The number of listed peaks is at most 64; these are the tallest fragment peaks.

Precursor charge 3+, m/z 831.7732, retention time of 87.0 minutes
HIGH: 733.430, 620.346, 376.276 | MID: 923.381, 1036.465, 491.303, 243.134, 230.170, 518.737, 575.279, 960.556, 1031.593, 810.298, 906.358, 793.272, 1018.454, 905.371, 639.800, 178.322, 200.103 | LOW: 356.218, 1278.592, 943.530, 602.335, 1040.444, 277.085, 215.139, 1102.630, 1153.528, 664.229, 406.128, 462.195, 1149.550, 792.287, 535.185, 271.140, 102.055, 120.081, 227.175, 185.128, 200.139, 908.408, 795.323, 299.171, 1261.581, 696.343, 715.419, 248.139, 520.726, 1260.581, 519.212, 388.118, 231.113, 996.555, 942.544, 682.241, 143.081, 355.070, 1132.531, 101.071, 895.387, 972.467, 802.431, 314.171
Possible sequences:
- QFEM(ox)EELILELAAQVLEDK(tmt) - very strong, 99%
Modified residues: oxidation on M4 and a TMT 6/10/11-plex tag on K19
Error: +2.2 ppm
Bond coverage: 12 of 18
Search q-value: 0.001
Protein: Calsequestrin-1 (Casq1, O09165)
Species: Mus musculus
Observed mass: 2492.298 Da
Peak labels:
mz,ion
101.071,a1
102.055,Imm-E
120.081,Imm-F
143.081,int AA
185.128,int LA
200.103,int AQ
215.139,int EL-CO
227.175,int LI
230.170,cleaved tag
243.134,int EL
248.139,a2
271.140,int AAQ
277.085,int EM(ox)
299.171,int AQV
314.171,int ELA
356.218,int ELI
376.276,y1
388.118,int EM(ox)E-H2O
406.128,int EM(ox)E
491.303,y2
519.212,int M(ox)EEL
535.185,b4-NH3
602.335,y3-H2O
620.346,y3
664.229,b5-NH3
715.419,y4-H2O
733.430,y4
792.287,b6-H2O
793.272,b6-NH3
810.298,b6
895.387,a7
905.371,b7-H2O
906.358,b7-NH3
923.381,b7
942.544,y6-H2O
943.530,y6-NH3
960.556,y6
972.467,b8-CH4SO
1018.454,b8-H2O
1031.593,y7
1036.465,b8
1102.630,y8
1132.531,b9-NH3
1149.550,b9
1260.581,b10-H2O
1261.581,b10-H2O isotope
1278.592,b10

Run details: The sample originates from Mus musculus. The study asks how the natural compound Corylin delays aging in mice, using proteome, phosphoproteome and lysine acetylome profiling of quadriceps, kidney and liver from male and female mice. Young, aged, and aged Corylin-treated mice are compared, with samples multiplexed by TMT 10-plex labeling alongside a pooled reference channel. These runs are the phosphoproteome part. Sample details: strain: C57BL/6J; material: quadriceps muscle; extract: TiO2 phosphopeptide enrichment (acetyl-lysine flow-through); sex: male; mixed groups: young, aged, aged + Corylin, pooled reference. Proteolysis: trypsin. Data were collected on Orbitrap Fusion Lumos.